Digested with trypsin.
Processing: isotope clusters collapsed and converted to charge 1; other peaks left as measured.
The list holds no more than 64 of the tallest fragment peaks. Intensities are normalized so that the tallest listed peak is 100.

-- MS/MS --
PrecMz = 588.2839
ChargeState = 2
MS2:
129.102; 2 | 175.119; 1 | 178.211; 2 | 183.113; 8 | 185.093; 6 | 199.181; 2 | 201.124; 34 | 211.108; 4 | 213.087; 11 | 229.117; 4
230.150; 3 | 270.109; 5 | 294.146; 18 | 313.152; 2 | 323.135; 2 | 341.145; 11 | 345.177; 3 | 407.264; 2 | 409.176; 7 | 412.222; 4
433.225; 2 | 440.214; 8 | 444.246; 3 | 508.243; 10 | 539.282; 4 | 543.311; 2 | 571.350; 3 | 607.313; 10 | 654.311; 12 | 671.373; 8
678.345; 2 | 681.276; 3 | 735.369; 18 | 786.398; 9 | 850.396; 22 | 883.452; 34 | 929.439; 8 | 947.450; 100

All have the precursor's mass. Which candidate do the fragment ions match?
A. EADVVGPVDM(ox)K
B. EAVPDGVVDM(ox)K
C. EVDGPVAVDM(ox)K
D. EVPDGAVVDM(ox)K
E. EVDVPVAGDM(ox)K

D, namely EVPDGAVVDM(ox)K. Match counts for b and y ions: 3 for A, 4 for B, 6 for C, 9 for D and 4 for E.

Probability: 0.99
Matched peaks: 129.10 y1-H2O; 185.09 internal PD-CO; 201.12 a2; 211.11 b2-H2O; 213.09 internal PD; 229.12 b2; 230.15 y2-CH4SO; 270.11 internal PDG; 294.15 y2; 341.15 internal PDGA; 345.18 y3-CH4SO; 409.18 y3; 440.21 internal PDGAV; 444.25 y4-CH4SO; 508.24 y4; 539.28 internal PDGAVV; 543.31 y5-CH4SO; 607.31 y5; 671.37 y7-CH4SO; 678.35 y6; 735.37 y7; 786.40 y8-CH4SO; 850.40 y8; 883.45 y9-CH4SO; 929.44 y9-H2O; 947.45 y9